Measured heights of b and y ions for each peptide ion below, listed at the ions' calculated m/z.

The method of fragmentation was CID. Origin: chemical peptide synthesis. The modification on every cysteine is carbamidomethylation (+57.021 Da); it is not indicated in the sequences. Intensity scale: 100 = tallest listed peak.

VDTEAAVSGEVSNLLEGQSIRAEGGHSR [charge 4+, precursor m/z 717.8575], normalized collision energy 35
MZ 215.103; ab 2; ion b(2)
MZ 316.150; ab 2; ion b(3)
MZ 328.177; ab 1; ion y(9)(3+)
MZ 357.170; ab 1; ion y(7)(2+)
MZ 399.210; ab 3; ion y(3)
MZ 435.220; ab 5; ion y(8)(2+)
MZ 445.193; ab 3; ion b(4)
MZ 456.231; ab 1; ion y(4)
MZ 491.762; ab 2; ion y(9)(2+)
MZ 499.590; ab 3; ion y(14)(3+)
MZ 513.253; ab 4; ion y(5)
MZ 516.230; ab 5; ion b(5)
MZ 535.279; ab 7; ion y(10)(2+)
MZ 537.285; ab 2; ion y(15)(3+)
MZ 575.299; ab 3; ion y(16)(3+)
MZ 587.267; ab 11; ion b(6)
MZ 599.308; ab 4; ion y(11)(2+)
MZ 604.310; ab 8; ion y(17)(3+)
MZ 627.819; ab 30; ion y(12)(2+)
MZ 637.333; ab 6; ion y(18)(3+)
MZ 642.295; ab 3; ion y(6)
MZ 680.347; ab 5; ion y(19)(3+)
MZ 686.336; ab 15; ion b(7)
MZ 692.340; ab 41; ion y(13)(2+)
MZ 699.354; ab 79; ion y(20)(3+)
MZ 728.365; ab 17; ion y(21)(3+)
MZ 748.882; ab 36; ion y(14)(2+)
MZ 761.388; ab 87; ion y(22)(3+)
MZ 773.368; ab 6; ion b(8)
MZ 785.067; ab 61; ion y(23)(3+)
MZ 805.424; ab 13; ion y(15)(2+)
MZ 808.746; ab 100; ion y(24)(3+)
MZ 830.389; ab 2; ion b(9)
MZ 851.760; ab 17; ion y(25)(3+)
MZ 862.445; ab 17; ion y(16)(2+)
MZ 885.442; ab 93; ion y(26)(3+)
MZ 898.770; ab 2; ion b(27)(3+)
MZ 905.961; ab 34; ion y(17)(2+)
MZ 923.785; ab 17; ion y(27)(3+)
MZ 955.496; ab 14; ion y(18)(2+)
MZ 959.432; ab 2; ion b(10)
MZ 982.518; ab 1; ion y(9)
MZ 1020.017; ab 2; ion y(19)(2+)
MZ 1048.528; ab 7; ion y(20)(2+)
MZ 1092.044; ab 17; ion y(21)(2+)
MZ 1141.578; ab 3; ion y(22)(2+)
MZ 1259.575; ab 1; ion b(13)

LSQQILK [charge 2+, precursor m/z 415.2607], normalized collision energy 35
MZ 147.113; ab 18; ion y(1)
MZ 201.123; ab 32; ion b(2)
MZ 260.197; ab 20; ion y(2)
MZ 315.203; ab 13; ion y(5)(2+)
MZ 329.182; ab 3; ion b(3)
MZ 358.719; ab 7; ion y(6)(2+)
MZ 373.281; ab 7; ion y(3)
MZ 457.241; ab 5; ion b(4)
MZ 501.340; ab 22; ion y(4)
MZ 570.325; ab 15; ion b(5)
MZ 629.398; ab 100; ion y(5)
MZ 683.409; ab 28; ion b(6)
MZ 716.430; ab 58; ion y(6)

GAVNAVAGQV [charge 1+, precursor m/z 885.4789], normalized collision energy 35
MZ 342.177; ab 1; ion b(4)
MZ 374.203; ab 2; ion y(4)
MZ 413.214; ab 5; ion b(5)
MZ 473.272; ab 5; ion y(5)
MZ 512.283; ab 19; ion b(6)
MZ 544.309; ab 2; ion y(6)
MZ 583.320; ab 17; ion b(7)
MZ 640.341; ab 17; ion b(8)
MZ 658.352; ab 8; ion y(7)
MZ 757.420; ab 5; ion y(8)
MZ 768.400; ab 100; ion b(9)
MZ 828.457; ab 7; ion y(9)

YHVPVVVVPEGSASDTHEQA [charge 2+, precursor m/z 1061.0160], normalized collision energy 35
MZ 301.130; ab 5; ion b(2)
MZ 400.198; ab 39; ion b(3)
MZ 484.215; ab 2; ion y(4)
MZ 497.251; ab 1; ion b(4)
MZ 585.263; ab 7; ion y(5)
MZ 596.319; ab 7; ion b(5)
MZ 667.859; ab 3; ion b(13)(2+)
MZ 695.388; ab 12; ion b(6)
MZ 700.290; ab 3; ion y(6)
MZ 763.360; ab 2; ion y(15)(2+)
MZ 787.322; ab 4; ion y(7)
MZ 794.456; ab 27; ion b(7)
MZ 812.894; ab 2; ion y(16)(2+)
MZ 819.412; ab 2; ion b(16)(2+)
MZ 858.359; ab 9; ion y(8)
MZ 861.421; ab 11; ion y(17)(2+)
MZ 887.942; ab 2; ion b(17)(2+)
MZ 893.524; ab 62; ion b(8)
MZ 910.955; ab 9; ion y(18)(2+)
MZ 945.391; ab 6; ion y(9)
MZ 952.463; ab 15; ion b(18)(2+)
MZ 979.484; ab 5; ion y(19)(2+)
MZ 990.577; ab 3; ion b(9)
MZ 1002.412; ab 13; ion y(10)
MZ 1016.492; ab 35; ion b(19)(2+)
MZ 1119.620; ab 4; ion b(10)
MZ 1176.641; ab 2; ion b(11)
MZ 1228.508; ab 100; ion y(12)
MZ 1263.673; ab 2; ion b(12)
MZ 1327.576; ab 26; ion y(13)
MZ 1334.710; ab 2; ion b(13)
MZ 1426.645; ab 17; ion y(14)
MZ 1525.713; ab 8; ion y(15)
MZ 1536.769; ab 12; ion b(15)
MZ 1637.817; ab 2; ion b(16)
MZ 1721.834; ab 75; ion y(17)
MZ 1774.876; ab 2; ion b(17)
MZ 1820.902; ab 6; ion y(18)

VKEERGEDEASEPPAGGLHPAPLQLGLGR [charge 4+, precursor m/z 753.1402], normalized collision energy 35
MZ 357.213; ab 1; ion b(3)
MZ 402.246; ab 2; ion y(4)
MZ 427.266; ab 5; ion y(8)(2+)
MZ 472.228; ab 4; ion b(8)(2+)
MZ 511.311; ab 5; ion y(10)(2+)
MZ 515.330; ab 3; ion y(5)
MZ 518.574; ab 2; ion b(14)(3+)
MZ 536.749; ab 3; ion b(9)(2+)
MZ 550.986; ab 45; ion y(17)(3+)
MZ 572.267; ab 11; ion b(10)(2+)
MZ 615.784; ab 8; ion b(11)(2+)
MZ 617.962; ab 1; ion b(18)(3+)
MZ 623.011; ab 3; ion y(19)(3+)
MZ 642.357; ab 1; ion b(5)
MZ 643.389; ab 3; ion y(6)
MZ 646.690; ab 1; ion y(20)(3+)
MZ 663.648; ab 8; ion b(19)(3+)
MZ 664.893; ab 4; ion y(13)(2+)
MZ 680.305; ab 51; ion b(12)(2+)
MZ 689.704; ab 2; ion y(21)(3+)
MZ 693.404; ab 3; ion y(14)(2+)
MZ 695.999; ab 2; ion b(20)(3+)
MZ 699.378; ab 2; ion b(6)
MZ 719.678; ab 7; ion b(21)(3+)
MZ 728.047; ab 1; ion y(22)(3+)
MZ 728.831; ab 15; ion b(13)(2+)
MZ 777.358; ab 20; ion b(14)(2+)
MZ 812.876; ab 3; ion b(15)(2+)
MZ 825.976; ab 100; ion y(17)(2+)
MZ 828.421; ab 2; ion b(7)
MZ 841.387; ab 2; ion b(16)(2+)
MZ 842.102; ab 4; ion y(25)(3+)
MZ 853.525; ab 13; ion y(8)
MZ 869.898; ab 2; ion b(17)(2+)
MZ 870.105; ab 2; ion b(25)(3+)
MZ 885.116; ab 6; ion y(26)(3+)
MZ 890.497; ab 8; ion y(18)(2+)
MZ 924.562; ab 2; ion y(9)
MZ 926.440; ab 5; ion b(18)(2+)
MZ 928.130; ab 19; ion y(27)(3+)
MZ 934.013; ab 10; ion y(19)(2+)
MZ 943.448; ab 2; ion b(8)
MZ 945.814; ab 1; ion b(28)(3+)
MZ 969.531; ab 6; ion y(20)(2+)
MZ 970.828; ab 3; ion y(28)(3+)
MZ 994.969; ab 6; ion b(19)(2+)
MZ 1021.615; ab 12; ion y(10)
MZ 1034.053; ab 5; ion y(21)(2+)
MZ 1043.495; ab 1; ion b(20)(2+)
MZ 1072.491; ab 3; ion b(9)
MZ 1091.566; ab 2; ion y(22)(2+)
MZ 1143.528; ab 3; ion b(10)
MZ 1248.112; ab 2; ion b(24)(2+)
MZ 1359.602; ab 11; ion b(12)

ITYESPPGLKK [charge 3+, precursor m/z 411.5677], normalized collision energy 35
MZ 147.113; ab 2; ion y(1)
MZ 215.139; ab 19; ion b(2)
MZ 320.213; ab 5; ion y(6)(2+)
MZ 363.729; ab 10; ion y(7)(2+)
MZ 428.250; ab 4; ion y(8)(2+)
MZ 445.313; ab 2; ion y(4)
MZ 507.245; ab 2; ion b(4)
MZ 509.782; ab 100; ion y(9)(2+)
MZ 542.366; ab 7; ion y(5)
MZ 543.795; ab 3; ion b(10)(2+)
MZ 560.306; ab 40; ion y(10)(2+)
MZ 594.277; ab 1; ion b(5)
MZ 639.419; ab 2; ion y(6)
MZ 726.451; ab 4; ion y(7)

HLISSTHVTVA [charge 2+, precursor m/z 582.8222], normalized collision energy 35
MZ 251.150; ab 29; ion b(2)
MZ 290.171; ab 4; ion y(3)
MZ 364.234; ab 6; ion b(3)
MZ 388.706; ab 31; ion b(7)(2+)
MZ 389.239; ab 8; ion y(4)
MZ 438.240; ab 45; ion b(8)(2+)
MZ 488.764; ab 100; ion b(9)(2+)
MZ 526.298; ab 4; ion y(5)
MZ 538.298; ab 47; ion b(5)
MZ 639.346; ab 2; ion b(6)
MZ 776.405; ab 8; ion b(7)
MZ 801.410; ab 10; ion y(8)
MZ 875.473; ab 20; ion b(8)
MZ 914.494; ab 31; ion y(9)
MZ 976.521; ab 4; ion b(9)
MZ 1027.578; ab 4; ion y(10)

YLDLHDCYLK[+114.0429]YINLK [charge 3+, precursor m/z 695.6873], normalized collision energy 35
MZ 244.166; ab 2; ion y(4)(2+)
MZ 260.197; ab 5; ion y(2)
MZ 277.155; ab 9; ion b(2)
MZ 325.697; ab 3; ion y(5)(2+)
MZ 374.240; ab 19; ion y(3)
MZ 392.182; ab 13; ion b(3)
MZ 446.766; ab 23; ion y(6)(2+)
MZ 459.195; ab 2; ion b(7)(2+)
MZ 487.324; ab 26; ion y(4)
MZ 503.308; ab 26; ion y(7)(2+)
MZ 505.266; ab 4; ion b(4)
MZ 540.726; ab 5; ion b(8)(2+)
MZ 584.840; ab 21; ion y(8)(2+)
MZ 597.268; ab 5; ion b(9)(2+)
MZ 642.325; ab 10; ion b(5)
MZ 650.387; ab 100; ion y(5)
MZ 664.855; ab 16; ion y(9)(2+)
MZ 718.337; ab 29; ion b(10)(2+)
MZ 722.369; ab 10; ion y(10)(2+)
MZ 757.352; ab 15; ion b(6)
MZ 790.898; ab 28; ion y(11)(2+)
MZ 799.869; ab 16; ion b(11)(2+)
MZ 847.440; ab 19; ion y(12)(2+)
MZ 856.411; ab 19; ion b(12)(2+)
MZ 892.525; ab 55; ion y(6)
MZ 904.954; ab 93; ion y(13)(2+)
MZ 913.433; ab 11; ion b(13)(2+)
MZ 917.382; ab 17; ion b(7)
MZ 961.496; ab 14; ion y(14)(2+)
MZ 969.975; ab 9; ion b(14)(2+)
MZ 1005.609; ab 13; ion y(7)
MZ 1080.446; ab 29; ion b(8)
MZ 1168.672; ab 2; ion y(8)
MZ 1193.530; ab 31; ion b(9)
MZ 1328.703; ab 2; ion y(9)
MZ 1435.667; ab 4; ion b(10)
MZ 1443.730; ab 2; ion y(10)

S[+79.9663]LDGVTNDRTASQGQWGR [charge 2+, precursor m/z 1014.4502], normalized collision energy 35
MZ 573.792; ab 16; ion y(10)(2+)
MZ 603.300; ab 1; ion y(5)
MZ 688.327; ab 2; ion y(12)(2+)
MZ 738.851; ab 5; ion y(13)(2+)
MZ 788.385; ab 2; ion y(14)(2+)
MZ 816.896; ab 100; ion y(15)(2+)
MZ 818.390; ab 3; ion y(7)
MZ 874.409; ab 10; ion y(16)(2+)
MZ 882.324; ab 2; ion b(8)
MZ 889.427; ab 1; ion y(8)
MZ 930.951; ab 19; ion y(17)(2+)
MZ 990.475; ab 2; ion y(9)
MZ 1146.576; ab 4; ion y(10)

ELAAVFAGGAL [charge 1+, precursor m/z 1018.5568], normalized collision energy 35
MZ 484.277; ab 2; ion b(5)
MZ 535.287; ab 13; ion y(6)
MZ 631.345; ab 9; ion b(6)
MZ 634.356; ab 4; ion y(7)
MZ 702.382; ab 23; ion b(7)
MZ 705.393; ab 4; ion y(8)
MZ 759.404; ab 13; ion b(8)
MZ 776.430; ab 3; ion y(9)
MZ 816.425; ab 31; ion b(9)
MZ 887.462; ab 100; ion b(10)
MZ 889.514; ab 1; ion y(10)